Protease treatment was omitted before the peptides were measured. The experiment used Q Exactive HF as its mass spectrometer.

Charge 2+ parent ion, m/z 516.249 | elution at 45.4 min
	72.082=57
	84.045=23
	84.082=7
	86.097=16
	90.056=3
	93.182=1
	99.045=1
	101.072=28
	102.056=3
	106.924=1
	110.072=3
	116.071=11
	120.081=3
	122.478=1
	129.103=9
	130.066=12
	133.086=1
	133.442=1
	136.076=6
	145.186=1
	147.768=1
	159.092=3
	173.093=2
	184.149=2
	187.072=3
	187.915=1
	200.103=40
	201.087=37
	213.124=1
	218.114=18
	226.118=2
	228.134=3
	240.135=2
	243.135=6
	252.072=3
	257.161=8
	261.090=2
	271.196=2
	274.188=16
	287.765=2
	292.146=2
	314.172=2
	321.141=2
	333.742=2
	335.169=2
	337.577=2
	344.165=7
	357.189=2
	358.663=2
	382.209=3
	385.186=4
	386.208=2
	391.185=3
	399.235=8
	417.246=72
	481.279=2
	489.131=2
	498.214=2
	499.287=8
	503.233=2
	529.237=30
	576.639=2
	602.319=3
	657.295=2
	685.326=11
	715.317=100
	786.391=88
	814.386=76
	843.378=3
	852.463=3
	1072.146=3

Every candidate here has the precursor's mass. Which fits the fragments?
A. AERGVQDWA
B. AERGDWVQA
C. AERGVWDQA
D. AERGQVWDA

Choice B, AERGDWVQA. Per candidate, the matched b and y ions number 3 for A, 7 for B, 5 for C and 3 for D.

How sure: 99%
Fragment annotation: y1 at 90.056, y2 at 218.114, b2 at 201.087, b3 at 357.189, b5 at 529.237, b6 at 715.317, b7 at 814.386, y2-H2O at 200.103, y6-H2O at 657.295, a2 at 173.093, a7 at 786.391, internal VQ at 228.134, immonium V at 72.082, immonium E-H2O at 84.045, immonium Q at 101.072, immonium E at 102.056, immonium W at 159.092